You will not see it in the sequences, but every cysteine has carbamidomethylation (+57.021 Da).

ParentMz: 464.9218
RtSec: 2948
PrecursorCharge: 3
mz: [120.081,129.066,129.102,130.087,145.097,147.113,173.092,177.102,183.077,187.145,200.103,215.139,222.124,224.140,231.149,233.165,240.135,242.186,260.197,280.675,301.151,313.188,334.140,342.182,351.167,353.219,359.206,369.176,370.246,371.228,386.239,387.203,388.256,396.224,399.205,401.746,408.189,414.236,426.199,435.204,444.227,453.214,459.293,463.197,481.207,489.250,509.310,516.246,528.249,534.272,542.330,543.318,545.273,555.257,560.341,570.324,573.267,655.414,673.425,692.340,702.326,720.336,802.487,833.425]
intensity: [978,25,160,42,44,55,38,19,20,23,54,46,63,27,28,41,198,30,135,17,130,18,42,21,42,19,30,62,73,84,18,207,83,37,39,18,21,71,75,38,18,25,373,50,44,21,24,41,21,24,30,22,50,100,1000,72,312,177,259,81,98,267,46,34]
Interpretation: [Gln->pyro-Glu]-QKEGFFLTAQLK
P(correct): 99%
Alternatives: -
Theoretical neutral mass: 1391.7449 Da
Intensity explained: 86%
Stretches of unproven order: Q1-K2
Explained peaks: 147.11 -> y1; 260.20 -> y2; 388.26 -> y3; 459.29 -> y4; 560.34 -> y5; 280.68 -> y5 2+; 673.43 -> y6; 240.14 -> b2; 369.18 -> b3; 426.20 -> b4; 573.27 -> b5; 720.34 -> b6; 833.43 -> b7; 129.10 -> y1-H2O; 130.09 -> y1-NH3; 242.19 -> y2-H2O; 370.25 -> y3-H2O; 371.23 -> y3-NH3; 542.33 -> y5-H2O; 543.32 -> y5-NH3; 655.41 -> y6-H2O; 802.49 -> y7-H2O; 401.75 -> y7-H2O 2+; 222.12 -> b2-H2O; 351.17 -> b3-H2O; 408.19 -> b4-H2O; 555.26 -> b5-H2O; 702.33 -> b6-H2O; 545.27 -> a5; 692.34 -> a6; 145.10 -> internal TA-CO; 173.09 -> internal TA; 187.15 -> internal LT-CO; 200.10 -> internal AQ; 215.14 -> internal LT; 301.15 -> internal TAQ; 313.19 -> internal AQL; 334.14 -> internal EGF; 414.24 -> internal LTAQ; 481.21 -> internal EGFF; 120.08 -> imm. F

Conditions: Biological source: Homo sapiens. Digestion: trypsin. The data were collected using HCD fragmentation.